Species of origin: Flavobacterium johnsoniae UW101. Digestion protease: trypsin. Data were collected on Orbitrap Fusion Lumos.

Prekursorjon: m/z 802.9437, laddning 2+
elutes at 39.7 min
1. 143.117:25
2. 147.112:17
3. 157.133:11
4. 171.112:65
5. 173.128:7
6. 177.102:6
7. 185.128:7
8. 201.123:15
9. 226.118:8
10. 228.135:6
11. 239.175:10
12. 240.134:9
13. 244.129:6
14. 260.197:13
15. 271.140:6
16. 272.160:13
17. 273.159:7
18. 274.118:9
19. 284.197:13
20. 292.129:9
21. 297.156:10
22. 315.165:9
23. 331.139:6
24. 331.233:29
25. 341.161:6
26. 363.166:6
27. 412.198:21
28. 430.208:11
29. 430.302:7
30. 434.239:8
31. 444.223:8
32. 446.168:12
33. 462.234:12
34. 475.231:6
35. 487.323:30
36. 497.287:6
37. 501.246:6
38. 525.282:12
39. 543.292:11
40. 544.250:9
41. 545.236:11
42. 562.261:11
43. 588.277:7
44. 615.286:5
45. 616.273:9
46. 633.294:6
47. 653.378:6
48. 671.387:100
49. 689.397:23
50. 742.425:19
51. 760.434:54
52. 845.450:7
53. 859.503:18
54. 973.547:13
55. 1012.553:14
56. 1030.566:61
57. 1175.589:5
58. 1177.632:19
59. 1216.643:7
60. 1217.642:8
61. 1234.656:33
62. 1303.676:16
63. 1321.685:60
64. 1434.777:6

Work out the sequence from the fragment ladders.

Given a precursor m/z of 802.9437 and a charge of 2+, the neutral mass equals 1603.873 Da.

y ions in order from the C-terminus, measured from water plus a proton (19.018):
y1 147.112: +128.094 = K
y2 260.197: +113.085 = L/I
y3 331.233: +71.036 = A
y4 430.302: +99.069 = V
y5 487.323: +57.021 = G
y 689.397: +202.074 = a gap consistent with A + M, or D + S
y 760.434: +71.037 = A
y 859.503: +99.069 = V
y 973.547: +114.044 = N
y 1030.566: +57.019 = G
y 1177.632: +147.066 = F
y 1234.656: +57.024 = G
y 1321.685: +87.029 = S
y 1434.777: +113.092 = L/I
Intact peptide (MH+) less the final y ion: 170.10 = a gap consistent with A + V, or G + L/I

The b ladder begins at 1.007 (a proton) and is read from the N-terminus:
b2 171.112: +170.105 = a gap consistent with A + V, or G + L/I
b3 284.197: +113.085 = L/I
b 845.450: +561.253 = residues not identified by this step
b 1175.589: +330.139 = residues not identified by this step

From these steps alone: [170.105]LSGFGNVA[202.074]GVALK. Any L could be I.

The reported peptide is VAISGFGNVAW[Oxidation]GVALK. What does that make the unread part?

Gap 170.105 -> VA (170.106)
Gap 202.074 -> W[Oxidation] (202.074)
The peptide's calculated mass is 1603.872 Da.

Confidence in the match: probable
Fragment matches:
- a2+, 143.117
- y1+, 147.112
- int(AI-CO), 157.133
- b2+, 171.112
- int(IS-CO), 173.128
- int(AI), 185.128
- int(IS), 201.123
- int(GVA), 228.135
- y2+, 260.197
- int(GNV), 271.140
- int(AIS), 272.160
- int(AW[Oxidation]), 274.118
- b3+, 284.197
- int(SGF), 292.129
- int(AW[Oxidation]G), 331.139
- y3+, 331.233
- int(VAW[Oxidation]G), 430.208
- y4+, 430.302
- y5+, 487.323
- y6+, 689.397
- y7+, 760.434
- b9+, 845.450
- y8+, 859.503
- y9+, 973.547
- y10+, 1030.566
- b12+, 1175.589
- y11+, 1177.632
- y12+, 1234.656
- y13-H2O+, 1303.676
- y13+, 1321.685
- y14+, 1434.777